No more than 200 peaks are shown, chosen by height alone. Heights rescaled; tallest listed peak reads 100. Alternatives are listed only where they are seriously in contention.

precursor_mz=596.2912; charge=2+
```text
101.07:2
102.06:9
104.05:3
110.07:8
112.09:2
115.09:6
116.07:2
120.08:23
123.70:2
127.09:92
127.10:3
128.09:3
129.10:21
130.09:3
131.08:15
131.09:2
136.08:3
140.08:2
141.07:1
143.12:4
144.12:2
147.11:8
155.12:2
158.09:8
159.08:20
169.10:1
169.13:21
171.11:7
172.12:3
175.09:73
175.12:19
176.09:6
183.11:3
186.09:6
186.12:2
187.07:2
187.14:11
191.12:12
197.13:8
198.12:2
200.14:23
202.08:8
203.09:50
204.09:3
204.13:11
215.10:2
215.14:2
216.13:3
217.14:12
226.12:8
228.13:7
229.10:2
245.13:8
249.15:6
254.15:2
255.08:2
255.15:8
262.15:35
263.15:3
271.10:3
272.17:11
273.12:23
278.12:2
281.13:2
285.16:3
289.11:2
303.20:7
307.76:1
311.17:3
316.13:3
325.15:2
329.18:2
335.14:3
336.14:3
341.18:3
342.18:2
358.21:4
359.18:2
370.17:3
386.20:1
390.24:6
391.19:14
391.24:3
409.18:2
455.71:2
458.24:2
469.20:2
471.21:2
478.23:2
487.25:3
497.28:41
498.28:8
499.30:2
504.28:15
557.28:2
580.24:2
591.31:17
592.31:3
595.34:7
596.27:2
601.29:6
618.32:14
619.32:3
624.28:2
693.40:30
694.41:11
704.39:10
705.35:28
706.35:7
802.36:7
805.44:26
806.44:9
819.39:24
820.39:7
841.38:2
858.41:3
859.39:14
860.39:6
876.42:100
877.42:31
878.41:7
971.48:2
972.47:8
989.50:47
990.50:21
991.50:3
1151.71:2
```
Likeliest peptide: AMLGNSNLESR
Match probability: 0.99
Theoretical neutral mass: 1190.5714 Da | Bond coverage: 9 of 10 | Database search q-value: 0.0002 | Protein: Protein arg-6, mitochondrial (arg-6, P54898) | Position in protein: 486-496 | Taxon: Neurospora crassa | Neutral mass: 1190.568 Da | Residues the ladder does not order: A1-M2
Interpreted peaks: [(175.12, "y1"), (262.15, "y2"), (391.19, "y3"), (504.28, "y4"), (618.32, "y5"), (705.35, "y6"), (819.39, "y7"), (876.42, "y8"), (989.50, "y9"), (203.09, "b2"), (158.09, "y1-NH3"), (245.13, "y2-NH3"), (487.25, "y4-NH3"), (601.29, "y5-NH3"), (802.36, "y7-NH3"), (858.41, "y8-H2O"), (859.39, "y8-NH3"), (972.47, "y9-NH3"), (175.09, "a2"), (143.12, "int(LG-CO)"), (171.11, "int(LG)"), (200.14, "int(NL-CO)"), (202.08, "int(NS)"), (228.13, "int(NL)"), (285.16, "int(LGN)"), (102.06, "imm. E"), (104.05, "imm. M"), (112.09, "imm. R-NH3"), (176.09, "a2 M+1"), (204.09, "b2 M+1"), (263.15, "y2 M+1"), (706.35, "y6 M+1"), (820.39, "y7 M+1"), (860.39, "y8-NH3 M+1"), (877.42, "y8 M+1"), (990.50, "y9 M+1"), (991.50, "y9 M+2")]

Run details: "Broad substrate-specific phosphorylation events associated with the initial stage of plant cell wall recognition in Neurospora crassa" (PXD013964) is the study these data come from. The origin of the sample is Neurospora crassa. Sample conditions: strain: FGSC 2489; genotype: wild type; medium: Vogel's salts, pre-grown on 2% sucrose; treatment: glucomannodextrins; dose: 2 mM; time: 2 minute. Protease: trypsin. Spectrometer: Q Exactive.